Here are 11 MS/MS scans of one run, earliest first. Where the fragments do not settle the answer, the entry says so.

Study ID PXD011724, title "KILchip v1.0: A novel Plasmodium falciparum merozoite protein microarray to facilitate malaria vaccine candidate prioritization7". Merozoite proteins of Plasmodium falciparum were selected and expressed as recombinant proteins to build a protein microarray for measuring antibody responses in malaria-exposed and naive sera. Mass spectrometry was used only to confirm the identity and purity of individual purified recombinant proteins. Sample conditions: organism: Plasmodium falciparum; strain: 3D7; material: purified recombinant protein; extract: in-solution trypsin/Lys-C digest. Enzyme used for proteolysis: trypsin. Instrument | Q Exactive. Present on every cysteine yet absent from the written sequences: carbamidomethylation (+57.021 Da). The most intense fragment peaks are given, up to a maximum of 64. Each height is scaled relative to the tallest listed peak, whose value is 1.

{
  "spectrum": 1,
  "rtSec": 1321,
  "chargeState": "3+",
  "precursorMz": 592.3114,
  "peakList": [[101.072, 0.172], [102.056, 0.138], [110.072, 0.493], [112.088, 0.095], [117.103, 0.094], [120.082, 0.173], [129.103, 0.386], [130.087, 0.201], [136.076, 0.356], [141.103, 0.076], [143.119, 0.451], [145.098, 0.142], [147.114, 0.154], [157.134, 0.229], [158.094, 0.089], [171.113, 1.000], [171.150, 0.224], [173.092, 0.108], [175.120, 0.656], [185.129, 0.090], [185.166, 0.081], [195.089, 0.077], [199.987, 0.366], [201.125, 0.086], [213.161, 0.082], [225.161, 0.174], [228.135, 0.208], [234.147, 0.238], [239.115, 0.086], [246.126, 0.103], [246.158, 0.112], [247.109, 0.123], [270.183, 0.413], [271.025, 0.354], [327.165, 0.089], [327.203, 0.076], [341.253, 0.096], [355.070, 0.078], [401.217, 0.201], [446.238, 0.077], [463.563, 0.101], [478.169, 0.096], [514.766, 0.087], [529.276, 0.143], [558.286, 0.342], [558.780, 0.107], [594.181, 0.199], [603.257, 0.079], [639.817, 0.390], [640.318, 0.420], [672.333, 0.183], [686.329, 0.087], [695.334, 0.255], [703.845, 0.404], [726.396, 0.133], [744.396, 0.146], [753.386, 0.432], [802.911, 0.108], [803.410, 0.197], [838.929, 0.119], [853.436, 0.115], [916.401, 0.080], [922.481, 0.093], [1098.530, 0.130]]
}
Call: VAVVQYSGTGQQRPER [99%]
Matched intensity: 52%
Fragment assignments: 101.072 imm. Q; 102.056 imm. E; 112.088 imm. R-17; 136.076 imm. Y; 143.119 a2; 158.094 y1-17; 171.113 b2; 175.120 y1; 228.135 int. VQ; 270.183 b3; 327.203 int. VVQ; 401.217 y3; 514.766 y9^2+; 558.286 y10^2+; 639.817 y11^2+; 640.318 y11^2+ iso1; 695.334 y12-17^2+; 703.845 y12^2+; 753.386 y13^2+; 802.911 y14^2+; 803.410 y14^2+ iso1; 853.436 y7-17; 1098.530 y10-17

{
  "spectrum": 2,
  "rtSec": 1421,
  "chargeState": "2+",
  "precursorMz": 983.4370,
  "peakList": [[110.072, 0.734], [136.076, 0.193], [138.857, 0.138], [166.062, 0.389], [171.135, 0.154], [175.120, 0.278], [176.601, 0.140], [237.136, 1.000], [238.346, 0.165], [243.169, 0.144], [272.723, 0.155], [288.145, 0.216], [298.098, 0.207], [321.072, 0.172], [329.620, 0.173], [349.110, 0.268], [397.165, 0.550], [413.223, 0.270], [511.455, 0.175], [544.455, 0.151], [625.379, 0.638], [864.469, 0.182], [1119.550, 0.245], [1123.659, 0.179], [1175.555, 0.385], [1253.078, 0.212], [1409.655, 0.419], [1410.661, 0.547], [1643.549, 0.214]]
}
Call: VHCCPHGAFCDLVHTR [90%]
Matched intensity: 58%
Fragment assignments: 110.072 imm. H; 175.120 y1; 237.136 b2; 298.098 int. HC; 397.165 b3; 413.223 y3; 625.379 y5; 1175.555 y10; 1409.655 y12; 1410.661 y12 iso1

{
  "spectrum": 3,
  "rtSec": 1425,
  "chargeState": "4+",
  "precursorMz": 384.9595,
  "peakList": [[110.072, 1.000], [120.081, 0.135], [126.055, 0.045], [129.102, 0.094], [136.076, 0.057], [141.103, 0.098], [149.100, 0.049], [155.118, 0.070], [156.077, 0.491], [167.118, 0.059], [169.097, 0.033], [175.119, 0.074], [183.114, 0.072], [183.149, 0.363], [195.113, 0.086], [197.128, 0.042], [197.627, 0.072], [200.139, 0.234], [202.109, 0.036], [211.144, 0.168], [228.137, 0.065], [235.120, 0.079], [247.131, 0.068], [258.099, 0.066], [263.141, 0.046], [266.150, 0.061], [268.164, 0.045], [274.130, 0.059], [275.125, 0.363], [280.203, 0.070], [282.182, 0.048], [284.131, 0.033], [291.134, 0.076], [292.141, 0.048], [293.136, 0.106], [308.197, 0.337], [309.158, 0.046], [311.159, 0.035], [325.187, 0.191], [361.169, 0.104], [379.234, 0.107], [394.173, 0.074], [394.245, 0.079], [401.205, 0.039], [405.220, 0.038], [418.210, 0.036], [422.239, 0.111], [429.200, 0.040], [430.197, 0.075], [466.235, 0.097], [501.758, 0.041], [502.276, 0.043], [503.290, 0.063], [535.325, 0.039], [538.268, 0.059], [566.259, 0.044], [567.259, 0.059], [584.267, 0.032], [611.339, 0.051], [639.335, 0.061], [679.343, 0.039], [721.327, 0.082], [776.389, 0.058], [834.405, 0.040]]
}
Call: LFQVHTFEIFQK [60%]
Fragment assignments: 110.072 imm. H; 120.081 imm. F; 129.102 y1-18; 268.164 y4^2+; 405.220 y3-17; 422.239 y3; 501.758 b8^2+; 535.325 y4

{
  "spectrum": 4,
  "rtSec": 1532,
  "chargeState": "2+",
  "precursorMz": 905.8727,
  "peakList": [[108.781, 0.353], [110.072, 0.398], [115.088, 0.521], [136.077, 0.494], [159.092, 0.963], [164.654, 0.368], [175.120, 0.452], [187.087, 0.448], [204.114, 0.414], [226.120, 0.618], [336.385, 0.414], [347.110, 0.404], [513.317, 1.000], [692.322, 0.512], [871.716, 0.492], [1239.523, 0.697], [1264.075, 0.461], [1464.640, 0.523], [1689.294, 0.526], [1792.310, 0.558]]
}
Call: WCPQNSSCVNATACR [90%]
Matched intensity: 30%
Fragment assignments: 159.092 imm. W; 175.120 y1; 692.322 y6; 1239.523 y11; 1464.640 y13

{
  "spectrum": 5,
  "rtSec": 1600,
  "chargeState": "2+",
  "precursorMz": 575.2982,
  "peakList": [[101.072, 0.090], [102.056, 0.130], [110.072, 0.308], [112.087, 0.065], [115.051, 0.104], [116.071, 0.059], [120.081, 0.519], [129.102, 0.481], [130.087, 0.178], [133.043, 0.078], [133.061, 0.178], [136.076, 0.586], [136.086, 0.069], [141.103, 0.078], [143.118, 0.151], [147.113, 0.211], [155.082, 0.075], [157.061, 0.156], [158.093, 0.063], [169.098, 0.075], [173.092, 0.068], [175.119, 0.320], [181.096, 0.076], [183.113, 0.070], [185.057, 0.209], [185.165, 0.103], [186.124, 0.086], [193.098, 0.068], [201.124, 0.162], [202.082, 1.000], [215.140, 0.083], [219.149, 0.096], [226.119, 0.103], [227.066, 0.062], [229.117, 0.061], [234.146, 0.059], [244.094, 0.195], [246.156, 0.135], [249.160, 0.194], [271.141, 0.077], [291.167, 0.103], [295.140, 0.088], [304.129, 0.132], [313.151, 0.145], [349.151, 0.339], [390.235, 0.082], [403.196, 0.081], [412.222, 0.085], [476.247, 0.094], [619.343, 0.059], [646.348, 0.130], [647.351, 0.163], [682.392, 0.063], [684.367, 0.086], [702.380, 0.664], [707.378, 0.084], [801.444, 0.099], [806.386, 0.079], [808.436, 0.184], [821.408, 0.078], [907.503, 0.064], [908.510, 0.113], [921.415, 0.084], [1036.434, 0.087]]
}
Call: SNFVPTNVGSK [99%]
Matched intensity: 44%
Fragment assignments: 120.081 imm. F; 129.102 y1-18; 130.087 y1-17; 147.113 y1; 185.057 b2-17; 202.082 b2; 234.146 y2; 271.141 int. NVG; 291.167 y3; 295.140 int. PTN-18; 313.151 int. PTN; 349.151 b3; 390.235 y4; 412.222 int. VPTN; 684.367 y7-18; 702.380 y7; 801.444 y8

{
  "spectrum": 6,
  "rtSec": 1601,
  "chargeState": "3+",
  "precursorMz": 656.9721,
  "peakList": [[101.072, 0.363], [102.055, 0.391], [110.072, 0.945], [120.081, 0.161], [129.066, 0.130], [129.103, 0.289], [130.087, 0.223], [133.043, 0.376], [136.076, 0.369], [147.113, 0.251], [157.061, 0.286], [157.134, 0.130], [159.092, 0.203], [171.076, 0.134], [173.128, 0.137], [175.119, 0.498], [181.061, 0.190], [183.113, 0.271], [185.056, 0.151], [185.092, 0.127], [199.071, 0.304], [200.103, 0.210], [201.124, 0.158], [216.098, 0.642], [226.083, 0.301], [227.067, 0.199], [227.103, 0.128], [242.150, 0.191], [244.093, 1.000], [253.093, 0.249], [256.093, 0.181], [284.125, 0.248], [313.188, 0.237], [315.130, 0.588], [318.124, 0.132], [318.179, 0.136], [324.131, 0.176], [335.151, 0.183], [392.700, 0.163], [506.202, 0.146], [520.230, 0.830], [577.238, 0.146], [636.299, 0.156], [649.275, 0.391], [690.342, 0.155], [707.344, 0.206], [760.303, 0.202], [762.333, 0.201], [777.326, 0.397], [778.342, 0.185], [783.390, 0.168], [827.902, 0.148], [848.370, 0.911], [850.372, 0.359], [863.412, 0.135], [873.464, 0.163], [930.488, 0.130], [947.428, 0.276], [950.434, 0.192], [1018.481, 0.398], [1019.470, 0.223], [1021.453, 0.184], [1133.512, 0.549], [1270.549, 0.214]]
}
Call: unassigned

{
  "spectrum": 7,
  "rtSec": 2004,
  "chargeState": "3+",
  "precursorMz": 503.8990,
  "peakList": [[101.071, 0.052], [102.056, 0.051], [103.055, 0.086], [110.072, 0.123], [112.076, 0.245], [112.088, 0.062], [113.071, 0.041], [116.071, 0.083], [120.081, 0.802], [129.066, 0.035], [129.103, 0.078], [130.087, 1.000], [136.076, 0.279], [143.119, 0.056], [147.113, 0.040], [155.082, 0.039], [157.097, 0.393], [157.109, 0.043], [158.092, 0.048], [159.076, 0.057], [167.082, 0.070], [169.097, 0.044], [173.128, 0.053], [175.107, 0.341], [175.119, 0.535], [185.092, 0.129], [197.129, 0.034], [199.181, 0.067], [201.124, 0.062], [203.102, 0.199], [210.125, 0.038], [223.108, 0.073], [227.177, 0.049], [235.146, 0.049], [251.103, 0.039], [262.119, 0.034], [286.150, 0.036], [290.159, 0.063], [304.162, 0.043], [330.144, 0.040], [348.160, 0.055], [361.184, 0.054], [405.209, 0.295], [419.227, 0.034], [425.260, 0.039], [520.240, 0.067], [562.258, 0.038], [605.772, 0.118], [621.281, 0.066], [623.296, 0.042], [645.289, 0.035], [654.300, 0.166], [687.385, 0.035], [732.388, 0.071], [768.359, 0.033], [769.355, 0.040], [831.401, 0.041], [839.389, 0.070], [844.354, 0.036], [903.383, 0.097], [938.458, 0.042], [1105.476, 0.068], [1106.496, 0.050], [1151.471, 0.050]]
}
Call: no peptide assigned

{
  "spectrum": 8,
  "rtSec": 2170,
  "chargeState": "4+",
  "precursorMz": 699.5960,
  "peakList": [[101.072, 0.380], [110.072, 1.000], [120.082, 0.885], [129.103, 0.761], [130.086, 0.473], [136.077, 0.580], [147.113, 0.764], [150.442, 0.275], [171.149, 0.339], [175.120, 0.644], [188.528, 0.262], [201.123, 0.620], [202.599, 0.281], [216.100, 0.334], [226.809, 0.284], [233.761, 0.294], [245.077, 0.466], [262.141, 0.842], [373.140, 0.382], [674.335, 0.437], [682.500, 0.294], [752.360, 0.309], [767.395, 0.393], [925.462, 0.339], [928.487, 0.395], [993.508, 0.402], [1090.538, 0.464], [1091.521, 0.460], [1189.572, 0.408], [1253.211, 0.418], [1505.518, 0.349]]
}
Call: unassigned

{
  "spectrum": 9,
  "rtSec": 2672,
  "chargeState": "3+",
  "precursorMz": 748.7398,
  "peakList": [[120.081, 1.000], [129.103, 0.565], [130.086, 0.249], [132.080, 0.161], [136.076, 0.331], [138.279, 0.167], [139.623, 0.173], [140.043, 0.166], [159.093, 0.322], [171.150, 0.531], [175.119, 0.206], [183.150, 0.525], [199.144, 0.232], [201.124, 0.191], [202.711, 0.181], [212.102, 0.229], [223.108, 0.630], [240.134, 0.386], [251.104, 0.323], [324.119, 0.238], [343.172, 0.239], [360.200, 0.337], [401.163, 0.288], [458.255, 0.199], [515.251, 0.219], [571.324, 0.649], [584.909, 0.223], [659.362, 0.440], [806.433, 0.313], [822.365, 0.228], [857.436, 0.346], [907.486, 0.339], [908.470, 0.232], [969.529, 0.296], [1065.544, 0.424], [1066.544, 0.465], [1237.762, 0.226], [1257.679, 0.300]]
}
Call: VVEKPSTDLPLGTTFWLGQR [90%]
Matched intensity: 43%
Fragment assignments: 120.081 imm. F; 159.093 imm. W; 171.150 a2; 175.119 y1; 199.144 b2; 343.172 y3-17; 360.200 y3; 659.362 y5; 806.433 y6; 907.486 y7; 969.529 b9; 1065.544 y9; 1066.544 y9 iso1; 1257.679 y11-18

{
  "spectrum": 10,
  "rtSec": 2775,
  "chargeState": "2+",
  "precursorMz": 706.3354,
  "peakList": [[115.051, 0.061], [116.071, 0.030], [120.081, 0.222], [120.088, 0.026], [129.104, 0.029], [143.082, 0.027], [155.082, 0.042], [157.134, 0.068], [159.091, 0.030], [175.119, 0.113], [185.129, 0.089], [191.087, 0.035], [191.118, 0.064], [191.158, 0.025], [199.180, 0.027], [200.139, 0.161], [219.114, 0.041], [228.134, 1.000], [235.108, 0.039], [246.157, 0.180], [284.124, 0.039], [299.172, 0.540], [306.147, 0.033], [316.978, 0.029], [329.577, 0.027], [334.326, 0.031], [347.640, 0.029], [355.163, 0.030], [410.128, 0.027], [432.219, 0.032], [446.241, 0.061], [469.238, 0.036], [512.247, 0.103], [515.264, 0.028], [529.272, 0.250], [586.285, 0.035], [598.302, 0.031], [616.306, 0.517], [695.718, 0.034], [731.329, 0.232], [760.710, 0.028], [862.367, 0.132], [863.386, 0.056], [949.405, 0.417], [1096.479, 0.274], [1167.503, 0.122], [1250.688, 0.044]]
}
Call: NLALGHPEEM[Oxidation]ER [80%]
Fragment assignments: 175.119 y1; 200.139 a2; 228.134 b2; 299.172 b3; 1096.479 y9-17; 1167.503 y10-17

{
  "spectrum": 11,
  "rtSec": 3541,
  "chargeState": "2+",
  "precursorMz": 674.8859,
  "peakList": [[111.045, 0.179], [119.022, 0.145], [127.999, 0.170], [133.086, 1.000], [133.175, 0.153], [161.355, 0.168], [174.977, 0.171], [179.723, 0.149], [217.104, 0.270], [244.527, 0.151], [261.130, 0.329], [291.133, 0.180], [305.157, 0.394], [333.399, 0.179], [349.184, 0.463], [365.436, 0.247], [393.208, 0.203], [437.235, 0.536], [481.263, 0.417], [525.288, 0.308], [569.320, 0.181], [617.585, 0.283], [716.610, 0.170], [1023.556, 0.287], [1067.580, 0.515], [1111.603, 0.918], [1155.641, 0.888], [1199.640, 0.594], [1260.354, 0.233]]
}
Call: unassigned